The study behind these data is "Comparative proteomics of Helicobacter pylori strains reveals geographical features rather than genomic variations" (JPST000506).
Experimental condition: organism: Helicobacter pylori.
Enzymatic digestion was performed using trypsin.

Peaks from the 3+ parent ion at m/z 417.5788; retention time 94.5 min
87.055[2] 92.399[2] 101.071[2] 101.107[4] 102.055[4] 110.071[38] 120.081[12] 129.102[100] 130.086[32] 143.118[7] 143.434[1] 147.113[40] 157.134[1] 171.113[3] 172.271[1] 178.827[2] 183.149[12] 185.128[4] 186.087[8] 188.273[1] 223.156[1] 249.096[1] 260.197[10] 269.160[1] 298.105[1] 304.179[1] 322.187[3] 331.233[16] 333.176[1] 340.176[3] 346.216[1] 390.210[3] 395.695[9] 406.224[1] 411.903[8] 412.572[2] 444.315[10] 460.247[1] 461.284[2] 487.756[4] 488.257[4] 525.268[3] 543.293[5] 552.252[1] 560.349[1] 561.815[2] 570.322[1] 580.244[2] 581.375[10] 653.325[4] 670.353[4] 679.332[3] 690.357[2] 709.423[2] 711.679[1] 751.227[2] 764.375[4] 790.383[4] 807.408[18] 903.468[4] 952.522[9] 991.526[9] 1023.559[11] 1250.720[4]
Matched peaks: y1 +K (147.113); y2 +L (260.197); y3 +A (331.233); y4 +I (444.315); y5 +H (581.375); y6 +Q (709.423); y8 +NE (952.522); y9 +A (1023.559); y10++ +V (561.815); b6 (670.353); b7 +H (807.408); b9 +IA (991.526); y1-H2O (129.102); y1-NH3 (130.086); b5-NH3 (525.268); b6-NH3 (653.325); b7-NH3 (790.383); b7-NH3++ (395.695); b8-NH3 (903.468); b9-NH3++ (487.756); a1 (101.107); precursor-NH3+++ (411.903); precursor (1250.720); internal VA-CO (143.118); internal IA-CO (157.134); internal VA (171.113); internal IA (185.128); internal AN (186.087); internal HIA (322.187); imm(N) (87.055); imm(Q) (101.071); imm(E) (102.055); imm(H) (110.071); b9-NH3++ iso1 (488.257)
Rank 1: KVANEQHIALK (prob. 99%)
Chemical formula: C55H95N17O16
Calculated mass: 1249.7143 Da
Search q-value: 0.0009
Residues the ladder does not order: N4-E5